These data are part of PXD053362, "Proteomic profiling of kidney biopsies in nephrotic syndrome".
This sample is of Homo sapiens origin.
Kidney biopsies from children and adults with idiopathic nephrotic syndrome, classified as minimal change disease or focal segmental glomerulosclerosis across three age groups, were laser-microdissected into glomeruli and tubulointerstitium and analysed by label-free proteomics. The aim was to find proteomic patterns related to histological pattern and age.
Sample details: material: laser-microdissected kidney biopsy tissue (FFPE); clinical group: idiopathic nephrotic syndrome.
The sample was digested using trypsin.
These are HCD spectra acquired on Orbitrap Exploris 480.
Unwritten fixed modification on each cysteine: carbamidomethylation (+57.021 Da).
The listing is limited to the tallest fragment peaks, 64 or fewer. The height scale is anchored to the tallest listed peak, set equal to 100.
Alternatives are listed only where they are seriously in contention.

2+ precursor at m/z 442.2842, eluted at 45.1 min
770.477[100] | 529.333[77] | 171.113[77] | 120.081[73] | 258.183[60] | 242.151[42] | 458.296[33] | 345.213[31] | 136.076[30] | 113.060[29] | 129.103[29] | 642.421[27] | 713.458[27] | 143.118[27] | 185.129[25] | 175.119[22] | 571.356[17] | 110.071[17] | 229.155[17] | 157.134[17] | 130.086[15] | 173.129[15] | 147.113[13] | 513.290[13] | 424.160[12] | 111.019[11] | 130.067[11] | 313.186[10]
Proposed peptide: QILAP(ox)VVK
How sure: long shot, 35%
Other possibilities: QLLAP(ox)VVK (long shot, 35%); other (long shot, 30%)
Observed mass: 882.554 Da
Fragment annotation for the leading candidate: 147.113 is y1 +K, 458.296 is y4 +P(ox)VV, 529.333 is y5 +A, 642.421 is y6 +L, 242.151 is b2 +QI, 129.103 is y1-H2O, 130.086 is y1-NH3, 229.155 is y2-NH3